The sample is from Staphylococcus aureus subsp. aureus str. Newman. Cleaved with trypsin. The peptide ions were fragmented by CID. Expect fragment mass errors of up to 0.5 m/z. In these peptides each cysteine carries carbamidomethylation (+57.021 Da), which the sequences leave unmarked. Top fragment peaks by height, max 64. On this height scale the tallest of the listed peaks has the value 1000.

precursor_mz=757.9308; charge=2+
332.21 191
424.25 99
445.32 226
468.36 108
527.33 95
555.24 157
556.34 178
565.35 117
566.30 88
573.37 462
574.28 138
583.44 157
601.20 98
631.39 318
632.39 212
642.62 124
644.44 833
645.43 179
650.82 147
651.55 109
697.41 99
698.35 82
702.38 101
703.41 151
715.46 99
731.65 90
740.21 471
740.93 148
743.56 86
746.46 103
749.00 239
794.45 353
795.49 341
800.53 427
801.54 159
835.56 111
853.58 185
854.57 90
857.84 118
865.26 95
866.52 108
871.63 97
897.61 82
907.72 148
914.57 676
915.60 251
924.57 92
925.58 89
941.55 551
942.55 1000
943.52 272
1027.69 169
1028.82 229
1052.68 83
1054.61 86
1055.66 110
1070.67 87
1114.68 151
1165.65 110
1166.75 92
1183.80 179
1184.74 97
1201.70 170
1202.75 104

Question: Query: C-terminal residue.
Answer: The residue is lysine (K).

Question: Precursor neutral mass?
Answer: 1513.847 Da, calculated as (m/z − 1.00728) × 2.

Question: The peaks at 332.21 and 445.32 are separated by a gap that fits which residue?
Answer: A gap of 113.11 fits leucine or isoleucine (L/I), residue mass 113.08.

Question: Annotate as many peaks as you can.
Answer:
332.21: y3
445.32: y4
573.37: y5
644.44: y6
743.56: y7
800.53: y8
914.57: y9
1027.69: y10
1114.68: y11
1201.70: y12
715.46: b7
871.63: b9
942.55: b10
1070.67: b11
1183.80: b12
556.34: y5-NH3
583.44: b6-H2O
697.41: b7-H2O
853.58: b9-H2O
924.57: b10-H2O
1052.68: b11-H2O
1165.65: b12-H2O
749.00: prec-H2O^2+
574.28: y5 isotope
645.43: y6 isotope
801.54: y8 isotope
854.57: b9-H2O isotope
915.60: y9 isotope
943.52: b10 isotope
1166.75: b12-H2O isotope
1184.74: b12 isotope
1202.75: y12 isotope

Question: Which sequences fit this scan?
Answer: LTVSSLNGVAQINAK
Match confidence: secure, 99%

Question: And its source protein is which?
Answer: Bifunctional autolysin (atl, P0C5Z8), residues 610 to 624 (not unique: other genes encoding it, 16).

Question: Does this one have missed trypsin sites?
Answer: Missed sites: 0.

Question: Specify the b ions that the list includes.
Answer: b7, b9, b10, b11 and b12.

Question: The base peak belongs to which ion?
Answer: m/z 942.55 = b10; the first 10 residues (LTVSSLNGVA), charge 1+.